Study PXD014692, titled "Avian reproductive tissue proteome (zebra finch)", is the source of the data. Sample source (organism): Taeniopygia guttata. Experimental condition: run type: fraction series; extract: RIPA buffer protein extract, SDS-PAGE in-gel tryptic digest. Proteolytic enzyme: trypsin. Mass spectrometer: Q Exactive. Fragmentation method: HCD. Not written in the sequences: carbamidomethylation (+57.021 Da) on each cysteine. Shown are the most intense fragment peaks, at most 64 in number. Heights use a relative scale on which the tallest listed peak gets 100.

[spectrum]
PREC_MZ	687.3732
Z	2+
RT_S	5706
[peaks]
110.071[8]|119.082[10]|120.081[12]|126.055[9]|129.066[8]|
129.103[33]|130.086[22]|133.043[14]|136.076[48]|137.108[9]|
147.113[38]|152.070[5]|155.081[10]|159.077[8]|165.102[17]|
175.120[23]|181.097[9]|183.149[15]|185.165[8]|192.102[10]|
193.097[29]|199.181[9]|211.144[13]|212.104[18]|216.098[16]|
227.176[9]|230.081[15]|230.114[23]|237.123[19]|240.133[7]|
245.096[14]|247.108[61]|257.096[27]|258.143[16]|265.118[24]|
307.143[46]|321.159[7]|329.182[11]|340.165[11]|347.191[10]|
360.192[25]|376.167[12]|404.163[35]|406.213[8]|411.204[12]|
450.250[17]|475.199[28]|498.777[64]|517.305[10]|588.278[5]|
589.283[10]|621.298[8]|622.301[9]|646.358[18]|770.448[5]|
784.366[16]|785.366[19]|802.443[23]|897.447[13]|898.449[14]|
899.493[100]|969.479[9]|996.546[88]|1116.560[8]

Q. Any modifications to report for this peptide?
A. None to report.

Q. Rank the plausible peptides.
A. YTLPPGVEATAVR
Confidence: almost certain

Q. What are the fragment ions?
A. 175.120 y1; 517.305 y5; 646.358 y6; 802.443 y8; 899.493 y9; 450.250 y9++; 996.546 y10; 498.777 y10++; 265.118 b2; 247.108 b2-H2O; 360.192 b3-H2O; 237.123 a2; 155.081 internal PG; 183.149 internal LP-CO; 211.144 internal LP; 136.076 Imm-Y

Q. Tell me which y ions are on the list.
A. y1, y5, y6, y8, y9 and y10.

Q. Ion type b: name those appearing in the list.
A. b2.

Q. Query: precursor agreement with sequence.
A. The mass error is -2.3 ppm, as the calculated m/z is 687.3748.

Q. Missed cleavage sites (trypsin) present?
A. No.